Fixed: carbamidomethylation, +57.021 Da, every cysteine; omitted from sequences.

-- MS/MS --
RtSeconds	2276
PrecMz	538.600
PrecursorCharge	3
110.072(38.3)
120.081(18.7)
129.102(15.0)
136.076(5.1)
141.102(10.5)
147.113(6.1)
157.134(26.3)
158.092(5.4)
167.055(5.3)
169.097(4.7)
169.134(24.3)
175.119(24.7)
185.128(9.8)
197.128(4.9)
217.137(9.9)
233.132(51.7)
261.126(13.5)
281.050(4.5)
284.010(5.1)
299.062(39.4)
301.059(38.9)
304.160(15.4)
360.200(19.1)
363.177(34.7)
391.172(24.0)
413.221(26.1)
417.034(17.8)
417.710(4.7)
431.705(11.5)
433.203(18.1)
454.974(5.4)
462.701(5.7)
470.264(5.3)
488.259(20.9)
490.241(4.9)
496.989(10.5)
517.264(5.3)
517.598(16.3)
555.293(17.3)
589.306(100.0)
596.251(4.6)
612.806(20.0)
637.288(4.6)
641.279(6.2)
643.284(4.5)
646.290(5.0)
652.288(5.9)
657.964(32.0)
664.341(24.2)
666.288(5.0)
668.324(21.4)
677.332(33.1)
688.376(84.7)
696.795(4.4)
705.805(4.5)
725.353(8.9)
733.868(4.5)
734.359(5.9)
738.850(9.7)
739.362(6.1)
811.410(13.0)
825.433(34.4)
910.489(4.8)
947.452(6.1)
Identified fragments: 175.119 is y1 +R | 360.200 is y4 +GAG | 488.259 is y5 +Q | 589.306 is y6 +T | 688.376 is y7 +V | 825.433 is y8 +H | 413.221 is y8++ | 555.293 is y11++ +GNL | 612.806 is y12++ +D | 677.332 is y13++ +E | 733.868 is y14++ +L | 261.126 is b2 +M(+15.99)L | 158.092 is y1-NH3 | 668.324 is y13-H2O++ | 725.353 is y14-NH3++ | 197.128 is b2-CH4SO | 233.132 is a2 | 517.264 is precursor-CH4SO+++ | 110.072 is imm H
Peptide matches:
  M(+15.99)LEDGNLHVTQGAGR: 90%
Elemental formula: C65H108N22O24S
Calculated monoisotopic mass: 1612.7628 Da
From protein: Dihydropyrimidinase-related protein 3 (DPYSL3, Q14195)
Residues: 453-467
Protein's organism: Homo sapiens
Stretches of unproven order: G5-L7, G12-G14

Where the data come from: This sample is of Homo sapiens origin. Fragmentation mode: HCD.